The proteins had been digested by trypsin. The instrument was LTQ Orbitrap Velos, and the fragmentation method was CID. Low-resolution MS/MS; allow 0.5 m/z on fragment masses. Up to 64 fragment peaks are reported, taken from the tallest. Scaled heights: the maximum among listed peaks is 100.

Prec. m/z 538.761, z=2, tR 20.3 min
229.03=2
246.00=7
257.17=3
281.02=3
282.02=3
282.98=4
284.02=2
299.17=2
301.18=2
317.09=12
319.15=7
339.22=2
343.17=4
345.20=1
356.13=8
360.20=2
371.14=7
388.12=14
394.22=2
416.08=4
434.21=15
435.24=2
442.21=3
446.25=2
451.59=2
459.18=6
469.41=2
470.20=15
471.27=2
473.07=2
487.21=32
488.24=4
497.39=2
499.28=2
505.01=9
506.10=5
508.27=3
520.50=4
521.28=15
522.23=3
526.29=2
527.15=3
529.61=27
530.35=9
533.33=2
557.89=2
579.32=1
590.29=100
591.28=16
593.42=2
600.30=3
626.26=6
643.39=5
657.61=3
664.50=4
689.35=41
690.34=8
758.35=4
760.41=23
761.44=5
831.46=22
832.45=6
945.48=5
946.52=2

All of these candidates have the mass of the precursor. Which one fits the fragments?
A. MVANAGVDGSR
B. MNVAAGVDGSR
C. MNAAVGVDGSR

The answer is C. Matched ions (b and y): 11 for A, 13 for B and 17 for C.

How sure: 99%
What each peak is: 319.15 [y3] | 434.21 [y4] | 533.33 [y5] | 590.29 [y6] | 689.35 [y7] | 760.41 [y8] | 831.46 [y9] | 945.48 [y10] | 246.00 [b2] | 317.09 [b3] | 388.12 [b4] | 487.21 [b5] | 643.39 [b7] | 758.35 [b8] | 371.14 [b4-NH3] | 470.20 [b5-NH3] | 526.29 [b6-H2O] | 527.15 [b6-NH3] | 626.26 [b7-NH3] | 529.61 [prec-H2O²⁺] | 435.24 [y4 isotope] | 471.27 [b5-NH3 isotope] | 488.24 [b5 isotope] | 591.28 [y6 isotope] | 690.34 [y7 isotope] | 761.44 [y8 isotope] | 832.45 [y9 isotope] | 946.52 [y10 isotope]